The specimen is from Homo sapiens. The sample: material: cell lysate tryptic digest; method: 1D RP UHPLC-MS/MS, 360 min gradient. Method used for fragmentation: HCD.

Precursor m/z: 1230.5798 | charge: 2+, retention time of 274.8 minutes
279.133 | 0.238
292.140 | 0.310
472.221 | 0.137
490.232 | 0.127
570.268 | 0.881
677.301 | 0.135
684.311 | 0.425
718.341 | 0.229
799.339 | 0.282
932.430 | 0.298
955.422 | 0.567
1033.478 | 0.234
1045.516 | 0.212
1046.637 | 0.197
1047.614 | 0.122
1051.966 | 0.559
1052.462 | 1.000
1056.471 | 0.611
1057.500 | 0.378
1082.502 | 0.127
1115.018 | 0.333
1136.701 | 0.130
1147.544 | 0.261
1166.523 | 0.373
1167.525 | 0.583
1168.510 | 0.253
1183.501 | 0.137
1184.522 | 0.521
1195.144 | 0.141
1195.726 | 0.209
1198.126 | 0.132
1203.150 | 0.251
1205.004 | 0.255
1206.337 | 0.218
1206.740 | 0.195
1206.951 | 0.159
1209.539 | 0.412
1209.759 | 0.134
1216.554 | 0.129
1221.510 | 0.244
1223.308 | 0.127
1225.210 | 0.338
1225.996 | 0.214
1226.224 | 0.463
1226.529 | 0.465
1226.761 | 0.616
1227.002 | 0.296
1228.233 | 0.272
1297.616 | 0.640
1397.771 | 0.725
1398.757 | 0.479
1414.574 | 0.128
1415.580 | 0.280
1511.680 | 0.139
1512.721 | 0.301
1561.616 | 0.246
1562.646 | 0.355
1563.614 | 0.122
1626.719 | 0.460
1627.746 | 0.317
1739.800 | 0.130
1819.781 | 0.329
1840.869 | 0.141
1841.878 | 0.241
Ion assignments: 279.133 y(2) +PY | 570.268 y(5) +PGH | 684.311 y(6) +N | 799.339 y(7) +D | 955.422 y(9) +GV | 1056.471 y(10) +T | 1184.522 y(11) +Q | 1297.616 y(12) +I | 1626.719 y(15) +DDV | 1739.800 y(16) +L | 1840.869 y(17) +T | 1115.018 y(21)^2 | 1166.523 y(11)-H2O | 1167.525 y(11)-NH3 | 1057.500 y(20)-H2O^2 | 1082.502 b(21)-H2O^2 | 292.140 internal-PGH | 1841.878 y(17)+i
Candidate: (carb)-STPSGFTLDDVIQTGVDNPGHPY - 99%
Formula: C107H158N28O39 | Theoretical neutral mass: 2459.1241 Da | Precursor mass error: +8.5 ppm | Backbone bonds with an ion: 12 of 22 | Taxon: Homo sapiens